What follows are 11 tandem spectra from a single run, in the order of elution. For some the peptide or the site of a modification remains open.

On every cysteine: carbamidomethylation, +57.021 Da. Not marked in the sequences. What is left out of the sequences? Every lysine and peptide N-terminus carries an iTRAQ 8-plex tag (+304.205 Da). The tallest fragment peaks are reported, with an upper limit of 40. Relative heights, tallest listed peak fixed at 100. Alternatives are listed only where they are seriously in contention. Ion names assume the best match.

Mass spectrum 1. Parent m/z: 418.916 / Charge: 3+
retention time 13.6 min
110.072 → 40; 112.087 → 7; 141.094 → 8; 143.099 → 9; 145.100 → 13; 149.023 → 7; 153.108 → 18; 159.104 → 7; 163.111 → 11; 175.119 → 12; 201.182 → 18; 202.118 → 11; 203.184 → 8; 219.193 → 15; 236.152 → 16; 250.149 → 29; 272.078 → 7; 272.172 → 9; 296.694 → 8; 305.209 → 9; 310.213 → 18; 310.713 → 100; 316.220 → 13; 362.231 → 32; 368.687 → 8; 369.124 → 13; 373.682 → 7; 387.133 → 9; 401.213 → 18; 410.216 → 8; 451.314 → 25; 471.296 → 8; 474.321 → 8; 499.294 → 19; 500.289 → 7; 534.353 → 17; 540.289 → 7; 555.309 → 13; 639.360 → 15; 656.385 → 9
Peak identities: {"y1": 175.12, "y2": 272.17, "y5": 656.39, "b1": 362.23, "b2": 499.29, "b2^2+": 250.15, "y4-NH3": 540.29, "y5-NH3": 639.36, "a2": 471.30, "Imm-H": 110.07, "Imm-R-NH3": 112.09}
Interpretation: GHVVERPR as its M+1 isotope
Confidence: 0.98
Other possibilities: none in contention
Modified residues: only the fixed ones; Explained intensity: 30%

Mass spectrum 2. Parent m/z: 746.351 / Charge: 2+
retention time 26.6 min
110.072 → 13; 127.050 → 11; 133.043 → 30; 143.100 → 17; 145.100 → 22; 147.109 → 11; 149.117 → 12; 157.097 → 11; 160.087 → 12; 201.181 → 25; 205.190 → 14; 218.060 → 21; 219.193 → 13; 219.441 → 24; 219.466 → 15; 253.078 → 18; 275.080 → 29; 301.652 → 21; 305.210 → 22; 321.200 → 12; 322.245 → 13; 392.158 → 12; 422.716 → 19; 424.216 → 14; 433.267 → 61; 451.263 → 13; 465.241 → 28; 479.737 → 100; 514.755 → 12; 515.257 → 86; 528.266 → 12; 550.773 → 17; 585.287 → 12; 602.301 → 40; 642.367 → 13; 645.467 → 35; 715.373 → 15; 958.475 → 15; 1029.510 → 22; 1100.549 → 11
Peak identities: {"y4": 392.16, "b1": 465.24, "b2": 602.30, "b3": 715.37, "b5": 958.48, "b5^2+": 479.74, "b6": 1029.51, "b6^2+": 515.26, "b7": 1100.55, "b7^2+": 550.77, "y2-H2O": 157.10, "CGG internal": 275.08, "Imm-H": 110.07, "Imm-C(cam)": 133.04, "tag ion": 305.21}
Interpretation: CHLENAACGGV
Confidence: 0.99
Other possibilities: none in contention
Modified residues: only the fixed ones; Explained intensity: 50%

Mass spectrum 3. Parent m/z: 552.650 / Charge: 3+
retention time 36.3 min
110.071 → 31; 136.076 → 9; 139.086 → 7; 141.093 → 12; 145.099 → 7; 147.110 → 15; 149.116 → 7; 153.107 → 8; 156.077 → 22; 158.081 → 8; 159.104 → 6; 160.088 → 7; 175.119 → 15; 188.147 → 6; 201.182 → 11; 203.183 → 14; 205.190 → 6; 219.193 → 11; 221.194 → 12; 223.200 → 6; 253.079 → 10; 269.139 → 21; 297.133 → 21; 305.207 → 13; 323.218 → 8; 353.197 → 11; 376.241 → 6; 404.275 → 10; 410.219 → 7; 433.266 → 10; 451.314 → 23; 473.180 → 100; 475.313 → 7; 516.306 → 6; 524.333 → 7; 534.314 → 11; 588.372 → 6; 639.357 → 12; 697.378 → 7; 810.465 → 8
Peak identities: {"y1": 175.12, "y4": 524.33, "y5": 639.36, "b1": 433.27, "b2": 534.31, "b2-H2O": 516.31, "Imm-H": 110.07}
Interpretation: QTLEQIDVIHR
Confidence: 0.80
Other possibilities: other (0.20)

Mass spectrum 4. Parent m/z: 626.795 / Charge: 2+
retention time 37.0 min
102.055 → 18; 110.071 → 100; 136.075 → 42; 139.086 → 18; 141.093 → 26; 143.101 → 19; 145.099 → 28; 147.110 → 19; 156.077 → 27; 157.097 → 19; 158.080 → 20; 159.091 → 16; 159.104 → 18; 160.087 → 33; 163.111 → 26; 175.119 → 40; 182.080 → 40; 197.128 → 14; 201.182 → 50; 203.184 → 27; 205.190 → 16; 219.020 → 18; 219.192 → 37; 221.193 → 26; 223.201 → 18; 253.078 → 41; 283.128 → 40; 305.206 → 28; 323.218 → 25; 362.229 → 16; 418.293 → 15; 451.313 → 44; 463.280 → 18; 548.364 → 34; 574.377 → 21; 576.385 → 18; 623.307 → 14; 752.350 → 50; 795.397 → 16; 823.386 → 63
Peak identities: {"y1": 182.08, "y2": 283.13, "b1": 362.23, "b2": 463.28, "b3": 623.31, "b4": 752.35, "b5": 823.39, "a5": 795.40, "Imm-E": 102.06, "Imm-Y": 136.08}
Interpretation: GTCEAFTY
Confidence: 0.99
Other possibilities: none in contention
Modified residues: only the fixed ones; Explained intensity: 27%

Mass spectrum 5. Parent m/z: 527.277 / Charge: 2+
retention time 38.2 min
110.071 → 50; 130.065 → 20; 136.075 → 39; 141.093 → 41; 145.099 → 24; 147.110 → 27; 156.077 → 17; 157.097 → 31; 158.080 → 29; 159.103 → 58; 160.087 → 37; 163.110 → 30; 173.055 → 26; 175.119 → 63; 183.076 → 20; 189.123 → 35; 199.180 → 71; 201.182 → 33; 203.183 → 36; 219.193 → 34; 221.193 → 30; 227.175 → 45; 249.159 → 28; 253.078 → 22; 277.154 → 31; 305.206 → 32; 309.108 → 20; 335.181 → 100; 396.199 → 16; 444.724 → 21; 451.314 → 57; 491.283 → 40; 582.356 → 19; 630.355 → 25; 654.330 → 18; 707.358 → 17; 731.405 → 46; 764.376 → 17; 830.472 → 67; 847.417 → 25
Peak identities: {"y2": 189.12, "b1": 491.28, "b3": 707.36, "b4": 764.38, "b5-H2O": 847.42}
Interpretation: WTDGTAV
Confidence: 0.45
Other possibilities: WESGGGR as its M+1 isotope (0.10); other (0.45)

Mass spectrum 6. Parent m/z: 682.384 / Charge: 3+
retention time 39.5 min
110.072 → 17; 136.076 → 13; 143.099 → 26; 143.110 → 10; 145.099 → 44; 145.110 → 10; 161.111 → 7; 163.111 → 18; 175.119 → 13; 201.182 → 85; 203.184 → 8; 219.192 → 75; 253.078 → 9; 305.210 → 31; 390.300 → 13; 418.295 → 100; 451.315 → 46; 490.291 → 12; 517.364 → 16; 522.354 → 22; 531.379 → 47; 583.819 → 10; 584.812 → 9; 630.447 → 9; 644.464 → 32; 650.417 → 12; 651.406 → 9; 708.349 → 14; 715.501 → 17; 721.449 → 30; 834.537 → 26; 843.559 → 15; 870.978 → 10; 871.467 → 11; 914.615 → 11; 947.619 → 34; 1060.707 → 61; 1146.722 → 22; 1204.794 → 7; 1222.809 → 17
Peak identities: {"y1": 451.32, "y10^2+": 708.35, "b1": 418.30, "b2": 517.36, "b3": 630.45, "a1": 390.30, "tag ion": 305.21}
Interpretation: LVLPSSQDVEAEK with a sodium ion in place of a proton (+21.982 Da) (unlocalised)
Confidence: 0.40
Other possibilities: other (0.60)

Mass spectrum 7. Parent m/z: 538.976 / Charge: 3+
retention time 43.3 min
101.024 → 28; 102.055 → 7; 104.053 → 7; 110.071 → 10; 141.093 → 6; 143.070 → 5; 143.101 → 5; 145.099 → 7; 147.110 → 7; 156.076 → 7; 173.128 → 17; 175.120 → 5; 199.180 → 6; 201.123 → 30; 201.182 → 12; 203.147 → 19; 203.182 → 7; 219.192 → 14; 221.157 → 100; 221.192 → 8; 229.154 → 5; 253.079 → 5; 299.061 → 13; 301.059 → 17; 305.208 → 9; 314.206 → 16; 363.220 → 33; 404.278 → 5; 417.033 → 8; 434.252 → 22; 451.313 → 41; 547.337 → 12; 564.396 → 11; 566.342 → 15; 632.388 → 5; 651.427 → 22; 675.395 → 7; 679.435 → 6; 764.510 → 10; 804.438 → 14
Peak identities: {"y1": 451.31, "y2": 566.34, "y3": 679.44, "b1": 434.25, "b2": 547.34, "b3": 675.40, "b4": 804.44, "Imm-E": 102.06, "Imm-M": 104.05, "tag ion": 305.21}
Interpretation: EIQEMLDK as its M+1 isotope
Confidence: 0.99
Other possibilities: none in contention
Modified residues: only the fixed ones; Explained intensity: 24%

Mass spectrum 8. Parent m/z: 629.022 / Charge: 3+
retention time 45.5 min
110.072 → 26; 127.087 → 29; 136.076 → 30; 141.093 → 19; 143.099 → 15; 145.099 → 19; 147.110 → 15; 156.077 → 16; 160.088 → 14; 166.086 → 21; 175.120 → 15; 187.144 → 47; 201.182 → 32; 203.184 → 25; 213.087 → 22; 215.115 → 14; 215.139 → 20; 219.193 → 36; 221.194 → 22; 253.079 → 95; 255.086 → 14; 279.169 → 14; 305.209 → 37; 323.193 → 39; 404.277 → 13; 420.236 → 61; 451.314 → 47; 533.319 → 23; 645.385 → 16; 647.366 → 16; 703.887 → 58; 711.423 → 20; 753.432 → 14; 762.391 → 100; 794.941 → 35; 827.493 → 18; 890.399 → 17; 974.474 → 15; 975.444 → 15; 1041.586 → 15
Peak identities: {"y1": 166.09, "y2": 279.17, "b1": 420.24, "b2": 533.32, "b4": 647.37, "b5": 762.39, "b7": 974.47, "b8^2+": 703.89, "b9^2+": 753.43, "b10-H2O^2+": 794.94, "PDK internal": 645.39}
Interpretation: DLGGDPDKVTIF
Confidence: 0.50
Other possibilities: DLGGDPDKVTLF (0.50)

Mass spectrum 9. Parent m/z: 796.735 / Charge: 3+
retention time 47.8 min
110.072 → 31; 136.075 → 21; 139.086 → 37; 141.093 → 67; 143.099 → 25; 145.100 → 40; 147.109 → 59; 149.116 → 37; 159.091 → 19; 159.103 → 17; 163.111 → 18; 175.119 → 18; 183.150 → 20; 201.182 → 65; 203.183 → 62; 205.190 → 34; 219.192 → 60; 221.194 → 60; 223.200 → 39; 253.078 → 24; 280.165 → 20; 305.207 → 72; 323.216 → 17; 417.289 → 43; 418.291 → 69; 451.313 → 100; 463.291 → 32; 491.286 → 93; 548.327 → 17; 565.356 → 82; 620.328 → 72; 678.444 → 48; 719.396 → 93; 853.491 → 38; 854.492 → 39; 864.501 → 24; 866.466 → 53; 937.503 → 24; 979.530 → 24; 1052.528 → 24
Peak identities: {"y1": 451.31, "y2": 565.36, "y3": 678.44, "y5": 864.50, "y6": 979.53, "b1": 491.29, "b2": 620.33, "b3": 719.40, "b4": 866.47, "b5": 937.50, "b6": 1052.53, "y2-NH3": 548.33, "a1": 463.29, "Imm-W": 159.09, "tag ion": 305.21}
Interpretation: WEVFADNNEN[Deamidated]GELNK
Confidence: 0.85
Other possibilities: other (0.15)
Modified residues: deamidation on N10; Explained intensity: 45%

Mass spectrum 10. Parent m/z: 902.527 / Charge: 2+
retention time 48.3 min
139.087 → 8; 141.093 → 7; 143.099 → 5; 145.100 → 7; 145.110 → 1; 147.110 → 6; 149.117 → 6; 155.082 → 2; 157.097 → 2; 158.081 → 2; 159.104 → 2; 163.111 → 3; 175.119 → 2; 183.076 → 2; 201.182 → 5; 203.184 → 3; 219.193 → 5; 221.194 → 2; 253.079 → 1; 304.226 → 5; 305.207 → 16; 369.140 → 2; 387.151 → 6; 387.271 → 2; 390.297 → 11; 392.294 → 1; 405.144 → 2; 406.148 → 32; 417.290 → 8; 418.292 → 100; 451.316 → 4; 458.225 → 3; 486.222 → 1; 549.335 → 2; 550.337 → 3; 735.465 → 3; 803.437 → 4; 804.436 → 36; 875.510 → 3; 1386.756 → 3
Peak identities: no ion series assigned
Interpretation: no peptide assigned

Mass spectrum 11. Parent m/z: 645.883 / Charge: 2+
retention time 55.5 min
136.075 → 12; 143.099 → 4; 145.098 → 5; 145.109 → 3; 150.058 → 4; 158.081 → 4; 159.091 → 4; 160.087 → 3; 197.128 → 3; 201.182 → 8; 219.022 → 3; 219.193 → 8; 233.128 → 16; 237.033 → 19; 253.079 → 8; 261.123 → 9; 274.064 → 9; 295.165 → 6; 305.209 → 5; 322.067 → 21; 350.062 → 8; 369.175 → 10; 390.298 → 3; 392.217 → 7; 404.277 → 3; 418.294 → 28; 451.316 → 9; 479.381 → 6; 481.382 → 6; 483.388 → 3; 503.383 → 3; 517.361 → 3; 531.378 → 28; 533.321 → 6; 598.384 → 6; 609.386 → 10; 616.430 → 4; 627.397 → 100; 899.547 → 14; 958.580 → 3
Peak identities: {"y2": 295.17, "y3": 392.22, "b1": 418.29, "b2": 531.38, "b6": 899.55, "a1": 390.30, "a2": 503.38, "PVGD internal": 369.18, "Imm-Y": 136.08}
Interpretation: LLPVGDPYL
Confidence: 0.98
Other possibilities: none in contention
Modified residues: only the fixed ones; Explained intensity: 27%

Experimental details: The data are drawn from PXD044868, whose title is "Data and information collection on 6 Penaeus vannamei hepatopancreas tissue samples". The analysed material came from Penaeus vannamei. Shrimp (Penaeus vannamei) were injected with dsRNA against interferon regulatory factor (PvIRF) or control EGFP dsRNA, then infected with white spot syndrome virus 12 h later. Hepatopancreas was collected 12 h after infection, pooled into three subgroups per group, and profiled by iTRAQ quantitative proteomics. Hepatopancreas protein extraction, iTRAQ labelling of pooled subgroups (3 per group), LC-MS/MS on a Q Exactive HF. Sample details: material: hepatopancreas; treatment: white spot syndrome virus infection; time: 12 h post infection. Digestion was done with trypsin. The instrument used was Q Exactive HF.